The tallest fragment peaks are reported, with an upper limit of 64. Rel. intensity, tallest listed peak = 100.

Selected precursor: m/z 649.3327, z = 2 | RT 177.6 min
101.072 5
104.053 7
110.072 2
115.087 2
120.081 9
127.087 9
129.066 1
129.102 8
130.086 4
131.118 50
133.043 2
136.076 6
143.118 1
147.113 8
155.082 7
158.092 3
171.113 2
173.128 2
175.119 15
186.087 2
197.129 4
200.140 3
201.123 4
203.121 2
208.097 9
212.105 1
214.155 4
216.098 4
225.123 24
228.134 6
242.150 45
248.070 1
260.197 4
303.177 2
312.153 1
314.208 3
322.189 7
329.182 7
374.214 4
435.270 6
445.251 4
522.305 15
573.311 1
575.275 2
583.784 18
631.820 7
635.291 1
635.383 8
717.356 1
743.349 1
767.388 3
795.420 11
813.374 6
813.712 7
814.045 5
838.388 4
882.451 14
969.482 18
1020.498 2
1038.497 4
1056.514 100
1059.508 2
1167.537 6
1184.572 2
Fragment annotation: 175.119 [y1 +R]; 322.189 [y2 +F]; 435.270 [y3 +L]; 522.305 [y4 +S]; 635.383 [y5 +L]; 795.420 [y6 +C[+57.0215]]; 882.451 [y7 +S]; 969.482 [y8 +S]; 1056.514 [y9 +S]; 1184.572 [y10 +Q]; 242.150 [b2 +LQ]; 329.182 [b3 +S]; 158.092 [y1-NH3]; 1038.497 [y9-H2O]; 1167.537 [y10-NH3]; 583.784 [y10-H2O²⁺]; 225.123 [b2-NH3]; 312.153 [b3-NH3]; 214.155 [a2]; 173.128 [internal-LS-CO]; 201.123 [internal-LS]; 216.098 [internal-QS]; 248.070 [internal-SC[+57.0215]]; 314.208 [internal-LSL]; 101.072 [immonium Q]; 120.081 [immonium F]; 133.043 [immonium C(cam)]
Ranking:
  LQSSSC[+57.0215]LSLFR [99%]
Precursor error: +0.9 ppm | Share of listed intensity explained: 64% | Order taken from the database: none

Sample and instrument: The sample under study is from Homo sapiens. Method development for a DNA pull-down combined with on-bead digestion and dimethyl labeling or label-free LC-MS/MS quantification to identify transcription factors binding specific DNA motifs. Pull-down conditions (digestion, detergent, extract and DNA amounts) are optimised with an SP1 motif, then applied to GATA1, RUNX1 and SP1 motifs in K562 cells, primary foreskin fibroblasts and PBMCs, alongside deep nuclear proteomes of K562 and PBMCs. These are HCD spectra.